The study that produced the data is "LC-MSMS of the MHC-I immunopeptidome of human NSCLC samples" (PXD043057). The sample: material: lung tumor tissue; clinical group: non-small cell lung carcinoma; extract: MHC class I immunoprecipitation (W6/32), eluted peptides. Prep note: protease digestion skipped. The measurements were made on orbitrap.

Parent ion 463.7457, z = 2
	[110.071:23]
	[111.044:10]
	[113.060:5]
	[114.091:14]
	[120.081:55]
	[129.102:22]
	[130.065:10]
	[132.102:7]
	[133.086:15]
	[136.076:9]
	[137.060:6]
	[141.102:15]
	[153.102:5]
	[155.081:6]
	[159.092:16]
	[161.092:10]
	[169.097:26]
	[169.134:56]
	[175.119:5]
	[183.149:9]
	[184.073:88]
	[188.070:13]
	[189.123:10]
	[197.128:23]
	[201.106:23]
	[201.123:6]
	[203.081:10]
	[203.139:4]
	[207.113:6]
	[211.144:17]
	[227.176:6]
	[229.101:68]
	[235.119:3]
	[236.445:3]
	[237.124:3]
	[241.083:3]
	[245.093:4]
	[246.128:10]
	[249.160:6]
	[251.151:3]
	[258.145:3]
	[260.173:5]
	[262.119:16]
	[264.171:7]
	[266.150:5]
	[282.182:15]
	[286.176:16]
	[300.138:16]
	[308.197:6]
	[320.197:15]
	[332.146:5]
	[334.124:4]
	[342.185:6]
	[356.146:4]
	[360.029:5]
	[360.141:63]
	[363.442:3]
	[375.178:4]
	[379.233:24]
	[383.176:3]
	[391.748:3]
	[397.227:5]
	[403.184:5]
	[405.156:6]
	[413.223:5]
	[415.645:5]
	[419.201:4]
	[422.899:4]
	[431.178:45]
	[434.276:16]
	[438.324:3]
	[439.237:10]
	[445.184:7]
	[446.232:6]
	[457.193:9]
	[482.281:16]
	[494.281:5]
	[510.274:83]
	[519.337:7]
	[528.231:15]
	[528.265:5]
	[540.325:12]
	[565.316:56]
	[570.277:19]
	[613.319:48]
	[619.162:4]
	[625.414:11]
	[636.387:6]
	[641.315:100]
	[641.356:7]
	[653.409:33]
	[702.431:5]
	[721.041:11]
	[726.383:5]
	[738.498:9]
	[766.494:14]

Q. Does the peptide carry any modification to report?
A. No modifications to list.

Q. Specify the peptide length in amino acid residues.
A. 9 amino acid residues.

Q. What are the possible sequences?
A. APLPMMPVA (firm)

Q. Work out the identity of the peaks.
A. 189.123 y2+ | 286.176 y3+ | 169.097 b2+ | 282.182 b3+ | 379.233 b4+ | 510.274 b5+ | 641.315 b6+ | 264.171 b3-H2O+ | 141.102 a2+ | 482.281 a5+ | 613.319 a6+ | 308.197 internal PLP | 342.185 internal LPM | 360.141 internal PMM | 439.237 internal PLPM | 457.193 internal PMMP | 570.277 internal PLPMM

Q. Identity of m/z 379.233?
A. Peak m/z 379.233 -> b4+: the first 4 residues (APLP), charge 1+.